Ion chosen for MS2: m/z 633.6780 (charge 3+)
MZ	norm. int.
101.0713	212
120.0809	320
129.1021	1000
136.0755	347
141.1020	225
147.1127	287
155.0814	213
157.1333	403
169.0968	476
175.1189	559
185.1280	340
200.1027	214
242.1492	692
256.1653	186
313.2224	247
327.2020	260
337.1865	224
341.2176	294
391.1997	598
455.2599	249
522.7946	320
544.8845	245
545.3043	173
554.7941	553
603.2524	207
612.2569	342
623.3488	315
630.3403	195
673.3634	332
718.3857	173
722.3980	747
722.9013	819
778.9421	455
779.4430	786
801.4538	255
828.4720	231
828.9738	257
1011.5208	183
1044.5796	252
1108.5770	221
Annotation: 101.07 -> imm Q, 129.10 -> y1-H2O, 147.11 -> y1, 157.13 -> a2, 185.13 -> b2, 256.17 -> b3, 327.20 -> y3-CH4SO, 337.19 -> int. APAP, 391.20 -> y3, 455.26 -> b5, 522.79 -> y11-CH4SO²⁺, 554.79 -> y11²⁺, 623.35 -> b7, 1011.52 -> y10, 1044.58 -> y11-CH4SO, 1108.58 -> y11
First choice: ALAQAPAPAPGPAQGPLPM[+15.9949]K, probability 0.90
Mods: oxidation on M19
Matched intensity: 39%
Source protein: Specifically androgen-regulated gene protein (SARG, Q9BW04)
Position in protein: 409-428
Observed mass: 1898.012 Da
Residues whose order the peaks leave open: A1-L2, Q4-A5, P6-A7, P8-A9, G11-L17, P18-M19

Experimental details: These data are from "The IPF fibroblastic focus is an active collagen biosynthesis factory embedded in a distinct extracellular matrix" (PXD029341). This sample is of Homo sapiens origin. Sample conditions: material: lung tissue, laser capture microdissected; clinical group: non-fibrotic control. The protein sample was treated with trypsin for digestion. The instrument in this experiment was Q Exactive HF; ions were fragmented by HCD.